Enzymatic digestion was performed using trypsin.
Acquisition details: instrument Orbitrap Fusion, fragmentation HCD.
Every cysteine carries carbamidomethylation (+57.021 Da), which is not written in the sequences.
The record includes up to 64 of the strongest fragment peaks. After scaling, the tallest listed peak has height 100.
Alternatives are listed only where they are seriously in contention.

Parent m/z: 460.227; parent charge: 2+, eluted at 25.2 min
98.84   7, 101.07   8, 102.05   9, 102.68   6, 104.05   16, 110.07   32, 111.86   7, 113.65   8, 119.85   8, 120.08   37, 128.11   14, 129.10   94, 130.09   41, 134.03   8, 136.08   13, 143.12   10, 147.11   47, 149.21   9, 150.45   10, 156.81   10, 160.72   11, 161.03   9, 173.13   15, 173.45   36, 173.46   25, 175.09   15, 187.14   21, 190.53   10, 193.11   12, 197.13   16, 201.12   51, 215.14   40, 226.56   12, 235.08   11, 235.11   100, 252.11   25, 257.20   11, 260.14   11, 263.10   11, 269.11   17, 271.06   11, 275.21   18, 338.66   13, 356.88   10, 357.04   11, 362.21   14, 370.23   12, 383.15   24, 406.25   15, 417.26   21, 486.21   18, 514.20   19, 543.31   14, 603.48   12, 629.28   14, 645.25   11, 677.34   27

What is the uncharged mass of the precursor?
Computed: 918.439 Da. Method: (m/z − 1.00728) × 2.

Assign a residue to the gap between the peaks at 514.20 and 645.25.
Gap: 131.05 | Match: methionine (M) | Residue mass: 131.04

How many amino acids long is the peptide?
7 residues in total.

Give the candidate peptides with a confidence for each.
DFNHMKK (confidence 99%)

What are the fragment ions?
235.11 is a2; 129.10 is y1-H2O; 147.11 is y1; 130.09 is y1-NH3; 120.08 is imm. F; 110.07 is imm. H; 383.15 is internal NHM; 514.20 is b4; 275.21 is y2; 486.21 is a4; 104.05 is imm. M; 406.25 is y3; 543.31 is y4; 257.20 is y2-H2O; 645.25 is b5; 263.10 is b2

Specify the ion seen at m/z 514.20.
At m/z 514.20 the ion is b4, which denotes the first 4 residues (DFNH), charge 1+.

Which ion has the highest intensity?
The signal at m/z 235.11 is annotated a2: the first 2 residues (DF), charge 1+, minus CO.

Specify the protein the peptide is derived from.
Sialic acid-binding periplasmic protein SiaP (siaP, D5RBC6), residues 112 to 118.